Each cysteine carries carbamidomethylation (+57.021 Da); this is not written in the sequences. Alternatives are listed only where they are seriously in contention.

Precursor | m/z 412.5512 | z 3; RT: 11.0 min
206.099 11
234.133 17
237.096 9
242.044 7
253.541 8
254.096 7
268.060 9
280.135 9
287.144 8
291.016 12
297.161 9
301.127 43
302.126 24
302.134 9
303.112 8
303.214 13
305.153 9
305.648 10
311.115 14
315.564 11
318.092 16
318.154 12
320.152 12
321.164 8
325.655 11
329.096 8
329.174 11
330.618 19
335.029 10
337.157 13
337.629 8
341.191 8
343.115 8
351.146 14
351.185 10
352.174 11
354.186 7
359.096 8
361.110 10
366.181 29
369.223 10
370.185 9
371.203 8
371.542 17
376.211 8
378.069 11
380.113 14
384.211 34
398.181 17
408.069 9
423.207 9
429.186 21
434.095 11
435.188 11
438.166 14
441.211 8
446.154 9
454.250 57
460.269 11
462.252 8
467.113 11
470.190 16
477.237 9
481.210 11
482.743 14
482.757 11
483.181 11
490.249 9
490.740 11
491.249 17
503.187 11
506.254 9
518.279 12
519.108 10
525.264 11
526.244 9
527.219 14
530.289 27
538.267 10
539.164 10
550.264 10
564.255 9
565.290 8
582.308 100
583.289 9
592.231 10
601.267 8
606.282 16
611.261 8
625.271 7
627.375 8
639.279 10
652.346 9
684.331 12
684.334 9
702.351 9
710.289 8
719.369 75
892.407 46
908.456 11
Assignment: GAKPYHQAHAR
How sure: fairly confident, 90%
Mods: none; Elemental formula: C54H82N20O14; Precursor error: -0.1 ppm; Explained intensity: 24%; Bond coverage: 4 of 10; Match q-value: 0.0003; From protein: Formyltetrahydrofolate deformylase (purU, A0A0H3CE68); Position in protein: 196-206; Neutral mass: 1234.632 Da; Order taken from the database: G1-K3, P4-Y5, A8-R11
Peak identities: 366.18: y3-NH3, 398.18: internal PYH, 429.19: internal YHQ, 454.25: y4, 490.25: y8^2+, 526.24: internal PYHQ, 565.29: y5-NH3, 582.31: y5, 702.35: y6-NH3, 719.37: y6

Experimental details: organism=Caulobacter vibrioides NA1000. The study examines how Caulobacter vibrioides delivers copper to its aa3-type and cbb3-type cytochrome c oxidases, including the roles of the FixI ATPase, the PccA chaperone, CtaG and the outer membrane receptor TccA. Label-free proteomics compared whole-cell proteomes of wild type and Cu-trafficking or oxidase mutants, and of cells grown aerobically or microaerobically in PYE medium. The sample: strain: NA1000; material: whole cells. For digestion, trypsin was used. The mass spectrometer was timsTOF Pro.